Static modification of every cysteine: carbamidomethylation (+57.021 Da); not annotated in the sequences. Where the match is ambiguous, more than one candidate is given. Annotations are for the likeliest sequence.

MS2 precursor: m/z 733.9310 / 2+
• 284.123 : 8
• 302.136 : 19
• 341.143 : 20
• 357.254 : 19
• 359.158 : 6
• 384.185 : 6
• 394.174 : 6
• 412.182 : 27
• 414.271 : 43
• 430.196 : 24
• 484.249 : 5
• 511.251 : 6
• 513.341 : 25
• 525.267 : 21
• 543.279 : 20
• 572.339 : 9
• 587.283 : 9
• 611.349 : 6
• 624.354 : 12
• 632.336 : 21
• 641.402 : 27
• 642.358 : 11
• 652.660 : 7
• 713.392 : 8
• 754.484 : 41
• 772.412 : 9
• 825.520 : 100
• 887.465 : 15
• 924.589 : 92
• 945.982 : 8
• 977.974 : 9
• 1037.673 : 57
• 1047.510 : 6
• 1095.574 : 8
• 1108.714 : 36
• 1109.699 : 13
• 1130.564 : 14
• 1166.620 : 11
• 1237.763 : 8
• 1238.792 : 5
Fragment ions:
* 825.520 = y8
* 924.589 = y9
* 1037.673 = y10
* 414.271 = y4
* 754.484 = y7
* 1108.714 = y11
* 641.402 = y6
* 412.182 = b5-H2O
* 513.341 = y5
* 430.196 = b5
* 525.267 = b6-H2O
* 543.279 = b6
* 341.143 = b4-H2O
* 357.254 = y3
* 302.136 = ATE internal
* 642.358 = b7
* 1237.763 = y12
* 713.392 = b8
* 284.123 = ATE-H2O internal
* 359.158 = b4
Candidates, best first:
1. GATEALVALQVGPLK, near certain, 99%
Molecular formula: C66H115N17O20
Monoisotopic mass: 1465.8504 Da
Precursor mass error: -2.0 ppm
Intensity explained: 77%
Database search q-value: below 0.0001
Organism: Myxococcus xanthus
Residues the ladder does not order: G1-T3, P13-K15

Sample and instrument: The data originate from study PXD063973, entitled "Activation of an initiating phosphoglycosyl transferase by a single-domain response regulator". Organism: Myxococcus xanthus DK 1622. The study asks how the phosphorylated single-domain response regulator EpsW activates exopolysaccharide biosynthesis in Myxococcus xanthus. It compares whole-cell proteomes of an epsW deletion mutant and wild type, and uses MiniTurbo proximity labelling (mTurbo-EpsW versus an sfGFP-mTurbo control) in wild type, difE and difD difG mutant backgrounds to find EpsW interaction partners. Conditions of this sample: strain: DK1622 background; material: cells. Cleavage enzyme: trypsin. MS/MS on Orbitrap Exploris 480, fragmentation by HCD.